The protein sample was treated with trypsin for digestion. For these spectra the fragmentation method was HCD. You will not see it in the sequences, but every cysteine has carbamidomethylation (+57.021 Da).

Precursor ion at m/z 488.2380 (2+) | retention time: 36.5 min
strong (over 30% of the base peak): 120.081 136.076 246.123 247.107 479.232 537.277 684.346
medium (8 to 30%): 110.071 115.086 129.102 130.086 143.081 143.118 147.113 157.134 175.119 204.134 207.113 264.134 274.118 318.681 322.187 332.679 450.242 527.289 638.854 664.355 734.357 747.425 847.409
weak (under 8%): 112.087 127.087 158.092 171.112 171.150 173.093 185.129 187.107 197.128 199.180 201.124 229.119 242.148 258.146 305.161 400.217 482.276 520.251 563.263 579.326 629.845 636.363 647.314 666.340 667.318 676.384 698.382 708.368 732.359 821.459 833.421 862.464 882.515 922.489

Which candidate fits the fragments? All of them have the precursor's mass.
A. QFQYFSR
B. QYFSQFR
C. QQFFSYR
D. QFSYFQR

Choice B (QYFSQFR). Match counts for b and y ions: 2 for A, 6 for B, 2 for C and 3 for D.

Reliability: almost certain
Ion assignments:
175.119: y1
322.187: y2
450.242: y3
537.277: y4
684.346: y5
847.409: y6
158.092: y1-NH3
305.161: y2-NH3
520.251: y4-NH3
666.340: y5-H2O
667.318: y5-NH3
274.118: b2-H2O
264.134: a2
479.232: p-H2O(2+)
112.087: imm R-NH3
120.081: imm F
136.076: imm Y